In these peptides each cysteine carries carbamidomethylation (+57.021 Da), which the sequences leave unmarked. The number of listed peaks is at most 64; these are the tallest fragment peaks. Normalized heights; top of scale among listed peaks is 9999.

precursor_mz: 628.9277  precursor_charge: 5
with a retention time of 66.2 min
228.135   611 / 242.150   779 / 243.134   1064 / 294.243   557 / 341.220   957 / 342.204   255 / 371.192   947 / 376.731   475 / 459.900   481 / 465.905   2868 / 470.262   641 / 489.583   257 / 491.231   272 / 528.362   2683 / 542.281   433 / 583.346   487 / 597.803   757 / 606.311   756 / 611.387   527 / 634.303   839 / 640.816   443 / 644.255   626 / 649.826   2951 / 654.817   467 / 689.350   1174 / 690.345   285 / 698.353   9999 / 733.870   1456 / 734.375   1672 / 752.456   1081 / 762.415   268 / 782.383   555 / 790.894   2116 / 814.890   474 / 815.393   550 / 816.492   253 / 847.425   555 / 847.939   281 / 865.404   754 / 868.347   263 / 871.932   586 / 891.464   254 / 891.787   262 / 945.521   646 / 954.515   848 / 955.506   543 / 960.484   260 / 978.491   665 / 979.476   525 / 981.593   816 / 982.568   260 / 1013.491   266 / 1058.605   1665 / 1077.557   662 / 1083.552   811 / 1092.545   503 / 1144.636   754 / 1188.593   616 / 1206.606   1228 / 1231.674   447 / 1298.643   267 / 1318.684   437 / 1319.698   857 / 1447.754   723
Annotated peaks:
  528.36 y4
  752.46 y6 +SH
  376.73 y6 2+
  954.52 y8 +SD
  1083.55 y9 +E
  542.28 y9 2+
  606.31 y10 2+ +Q
  1298.64 y11 +S
  649.83 y11 2+
  698.35 y12 2+ +P
  465.91 y12 3+
  733.87 y13 2+ +A
  489.58 y13 3+
  790.89 y14 2+ +N
  242.15 b3 +GAI
  371.19 b4 +E
  470.26 b5 +V
  583.35 b6 +L
  1144.64 b10
  1231.67 b11 +S
  1447.75 b13 +SE
  597.80 y10-NH3 2+
  640.82 y11-H2O 2+
  689.35 y12-H2O 2+
  782.38 y14-NH3 2+
  228.14 int. LN
  243.13 int. IE
  342.20 int. IEV
  644.26 int. PSQESD
  734.38 y13 2+ iso1
Proposed peptides:
* GAIEVLIREYSSELNAPSQESDSHPRKK [very strong, 99%]
Elemental formula: C134H218N40O47; Calculated monoisotopic mass: 3139.5898 Da; Precursor mass error: +3.9 ppm; Intensity explained: 67%; Protein's organism: Homo sapiens; Order not fixed by the main ion series: G1-I3, I7-Y10, S12-E13, S21-D22, S23-H24, P25-K28

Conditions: Material from Homo sapiens was analysed. The sample: strain: U2OS; treatment: hydroxyurea; time: 2 h; extract: His10-SUMO-2 conjugate purification (denaturing). Digestion enzyme: trypsin. Fragmentation was carried out by HCD.